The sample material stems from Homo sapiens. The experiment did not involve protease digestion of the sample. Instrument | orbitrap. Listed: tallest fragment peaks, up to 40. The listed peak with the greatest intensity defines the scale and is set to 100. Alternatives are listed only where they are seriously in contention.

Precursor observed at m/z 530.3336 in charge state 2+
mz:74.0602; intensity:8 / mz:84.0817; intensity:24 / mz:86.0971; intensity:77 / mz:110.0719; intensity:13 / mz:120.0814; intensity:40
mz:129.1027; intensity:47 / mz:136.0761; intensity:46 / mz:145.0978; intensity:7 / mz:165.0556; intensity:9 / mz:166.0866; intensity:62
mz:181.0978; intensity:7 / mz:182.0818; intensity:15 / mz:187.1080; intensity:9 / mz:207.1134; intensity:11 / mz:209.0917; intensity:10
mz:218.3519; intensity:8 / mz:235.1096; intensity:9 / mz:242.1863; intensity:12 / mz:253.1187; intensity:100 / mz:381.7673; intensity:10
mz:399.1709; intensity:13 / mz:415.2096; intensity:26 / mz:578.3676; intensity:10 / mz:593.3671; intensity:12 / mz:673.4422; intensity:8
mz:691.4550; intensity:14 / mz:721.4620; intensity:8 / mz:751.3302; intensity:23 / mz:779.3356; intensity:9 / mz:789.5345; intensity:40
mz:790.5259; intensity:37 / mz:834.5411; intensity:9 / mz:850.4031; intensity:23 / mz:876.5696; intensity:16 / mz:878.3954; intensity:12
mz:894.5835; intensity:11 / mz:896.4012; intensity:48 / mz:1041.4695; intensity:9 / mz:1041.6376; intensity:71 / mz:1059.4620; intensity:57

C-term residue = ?
Phenylalanine, written F.

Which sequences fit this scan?
1. QPLKKLVSF - 99%

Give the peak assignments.
166.0866 (y1 +F) | 253.1187 (y2 +S) | 593.3671 (y5 +KLV) | 721.4620 (y6 +K) | 834.5411 (y7 +L) | 894.5835 (b8) | 235.1096 (y2-H2O) | 209.0917 (b2-NH3) | 578.3676 (b5-NH3) | 691.4550 (b6-NH3) | 789.5345 (b7-H2O) | 790.5259 (b7-NH3) | 876.5696 (b8-H2O) | 187.1080 (int(VS)) | 242.1863 (int(LK)) | 84.0817 (imm. K-NH3) | 86.0971 (imm. L/I) | 120.0814 (imm. F)

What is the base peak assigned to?
Identity of m/z 253.1187: y2 - the last 2 residues (SF), charge 1+.

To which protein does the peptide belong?
Schlafen family member 5 (SLFN5, Q08AF3), residues 613 to 621.

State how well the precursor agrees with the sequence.
The computed m/z is 530.3317; the error is therefore +3.6 ppm.

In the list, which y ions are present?
y1, y2, y5, y6 and y7.